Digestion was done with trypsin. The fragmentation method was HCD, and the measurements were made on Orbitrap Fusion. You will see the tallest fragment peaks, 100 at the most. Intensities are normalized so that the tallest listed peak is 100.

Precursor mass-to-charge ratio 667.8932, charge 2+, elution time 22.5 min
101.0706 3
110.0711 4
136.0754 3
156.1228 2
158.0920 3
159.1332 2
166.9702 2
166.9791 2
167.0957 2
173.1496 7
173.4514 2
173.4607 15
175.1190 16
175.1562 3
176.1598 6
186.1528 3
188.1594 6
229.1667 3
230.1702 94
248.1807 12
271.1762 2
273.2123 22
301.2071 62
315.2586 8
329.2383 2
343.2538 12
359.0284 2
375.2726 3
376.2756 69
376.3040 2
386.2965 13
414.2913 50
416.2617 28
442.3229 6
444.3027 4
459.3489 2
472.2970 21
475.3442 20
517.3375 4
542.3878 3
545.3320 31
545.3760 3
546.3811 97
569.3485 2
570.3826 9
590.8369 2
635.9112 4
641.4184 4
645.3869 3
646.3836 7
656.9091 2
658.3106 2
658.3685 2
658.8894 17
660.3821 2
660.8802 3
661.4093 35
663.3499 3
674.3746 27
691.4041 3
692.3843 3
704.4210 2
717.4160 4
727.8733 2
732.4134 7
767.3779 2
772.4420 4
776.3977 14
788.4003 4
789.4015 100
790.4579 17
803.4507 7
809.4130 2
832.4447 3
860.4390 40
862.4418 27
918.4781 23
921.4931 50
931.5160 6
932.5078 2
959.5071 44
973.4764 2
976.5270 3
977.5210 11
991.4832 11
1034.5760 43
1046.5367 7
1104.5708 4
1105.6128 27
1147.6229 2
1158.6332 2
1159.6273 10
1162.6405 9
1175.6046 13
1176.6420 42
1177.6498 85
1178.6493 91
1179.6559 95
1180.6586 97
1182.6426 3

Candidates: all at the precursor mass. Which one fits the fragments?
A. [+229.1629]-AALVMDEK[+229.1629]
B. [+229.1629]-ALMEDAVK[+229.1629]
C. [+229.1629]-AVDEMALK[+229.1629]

B; [+229.1629]-ALMEDAVK[+229.1629].

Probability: 99%
Annotated peaks: 376.2756 y1 | 475.3442 y2 | 546.3811 y3 | 661.4093 y4 | 790.4579 y5 | 921.4931 y6 | 1034.5760 y7 | 301.2071 b1 | 414.2913 b2 | 545.3320 b3 | 674.3746 b4 | 789.4015 b5 | 860.4390 b6 | 959.5071 b7 | 772.4420 y5-H2O | 273.2123 a1 | 386.2965 a2 | 517.3375 a3 | 646.3836 a4 | 832.4447 a6 | 931.5160 a7 | 658.8894 precursor-H2O 2+ | 230.1702 intact tag